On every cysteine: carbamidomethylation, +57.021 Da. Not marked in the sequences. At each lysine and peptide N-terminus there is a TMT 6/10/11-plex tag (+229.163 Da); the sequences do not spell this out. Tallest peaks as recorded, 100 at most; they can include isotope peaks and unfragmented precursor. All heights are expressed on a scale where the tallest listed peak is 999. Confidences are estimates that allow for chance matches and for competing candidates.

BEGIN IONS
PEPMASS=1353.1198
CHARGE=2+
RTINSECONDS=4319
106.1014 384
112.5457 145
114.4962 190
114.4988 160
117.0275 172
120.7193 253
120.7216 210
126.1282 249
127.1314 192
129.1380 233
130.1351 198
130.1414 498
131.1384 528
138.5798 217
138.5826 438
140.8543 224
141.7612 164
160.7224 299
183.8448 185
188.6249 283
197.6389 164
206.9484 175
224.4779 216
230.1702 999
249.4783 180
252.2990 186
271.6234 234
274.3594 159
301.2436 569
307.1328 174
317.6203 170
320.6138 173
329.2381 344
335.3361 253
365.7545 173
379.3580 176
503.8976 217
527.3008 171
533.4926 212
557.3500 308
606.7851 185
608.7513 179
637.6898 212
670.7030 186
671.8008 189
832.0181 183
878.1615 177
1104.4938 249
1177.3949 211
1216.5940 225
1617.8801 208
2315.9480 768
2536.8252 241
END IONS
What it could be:
#1 VLDGDDTNDGVGVDLDDESQGAGGR, toss-up, 60%
Precursor neutral mass: 2704.225 Da
Peak assignments: 230.1702 is whole tag | 301.2436 is a1 | 131.1384 is reporter | 130.1414 is reporter | 329.2381 is b1 | 557.3500 is b3 | 126.1282 is reporter | 1104.4938 is y11 | 129.1380 is reporter | 130.1351 is reporter | 127.1314 is reporter

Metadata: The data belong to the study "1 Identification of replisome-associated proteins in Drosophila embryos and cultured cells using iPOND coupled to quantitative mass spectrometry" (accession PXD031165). The sample was sourced from Drosophila melanogaster. iPOND (isolation of proteins on nascent DNA) coupled to TMT quantitative proteomics was used to identify replication fork-associated proteins in post-MZT Drosophila embryos and cultured S2 cells. EdU pulse-labelled samples were compared with thymidine chase controls across biological replicates multiplexed in one TMT experiment per system. Experimental condition: material: whole embryos; time: 3-5 h after egg laying (post-MZT); extract: iPOND streptavidin pull-down of EdU-labelled nascent chromatin; multiplexed conditions: EdU pulse and thymidine chase replicates. The peptides result from digestion with trypsin. MS2 fragmentation method: HCD.